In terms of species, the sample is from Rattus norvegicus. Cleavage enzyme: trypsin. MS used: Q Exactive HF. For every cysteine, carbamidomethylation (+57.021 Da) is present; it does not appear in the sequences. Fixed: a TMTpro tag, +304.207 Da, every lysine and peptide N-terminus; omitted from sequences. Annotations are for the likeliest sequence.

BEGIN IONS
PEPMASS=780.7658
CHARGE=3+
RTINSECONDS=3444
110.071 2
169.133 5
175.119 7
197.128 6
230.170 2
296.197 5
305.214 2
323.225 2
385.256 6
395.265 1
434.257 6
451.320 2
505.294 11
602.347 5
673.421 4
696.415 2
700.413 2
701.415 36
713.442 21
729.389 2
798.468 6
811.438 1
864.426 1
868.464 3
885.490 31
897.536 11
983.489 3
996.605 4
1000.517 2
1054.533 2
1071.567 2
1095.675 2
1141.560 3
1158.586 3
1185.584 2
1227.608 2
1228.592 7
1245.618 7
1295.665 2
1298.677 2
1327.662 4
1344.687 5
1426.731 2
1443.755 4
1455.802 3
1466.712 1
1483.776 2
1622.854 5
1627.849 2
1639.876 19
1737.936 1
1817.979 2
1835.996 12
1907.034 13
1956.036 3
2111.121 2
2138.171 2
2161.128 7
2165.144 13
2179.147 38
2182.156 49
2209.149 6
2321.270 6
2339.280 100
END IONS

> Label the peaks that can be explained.
701.415 = b4+ | 885.490 = y8+ | 713.442 = y6+ | 1639.876 = y16+ | 1907.034 = y19+ | 1835.996 = y18+ | 897.536 = b6+ | 505.294 = b2+ | 1228.592 = y12-NH3+ | 175.119 = y1+ | 1245.618 = y12+ | 197.128 = internal-PV | 434.257 = b1+ | 385.256 = y3+ | 798.468 = b5+ | 169.133 = internal-PV-CO | 296.197 = internal-VPV | 1622.854 = y16-NH3+ | 1344.687 = y13+ | 602.347 = b3+ | 1327.662 = y13-NH3+ | 1443.755 = y14+ | 996.605 = b7+ | 673.421 = a4+ | 1455.802 = b12+ | 1141.560 = y11-NH3+ | 1158.586 = y11+ | 1956.036 = b17+ | 983.489 = y9-NH3+ | 868.464 = y8-NH3+ | 1426.731 = y14-NH3+ | 1000.517 = y9+ | 696.415 = y6-NH3+ | 1817.979 = y18-H2O+ | 1227.608 = y12-H2O+ | 1054.533 = y10-NH3+ | 305.214 = intact tag | 1095.675 = b8+ | 1627.849 = b14+ | 811.438 = y7-NH3+ | 395.265 = internal-VPVV

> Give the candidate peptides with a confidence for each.
EAPVPVVVSSADGDTARPLR
How sure: 0.99

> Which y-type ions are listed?
y1, y3, y6, y8, y9, y11, y12, y13, y14, y16, y18 and y19.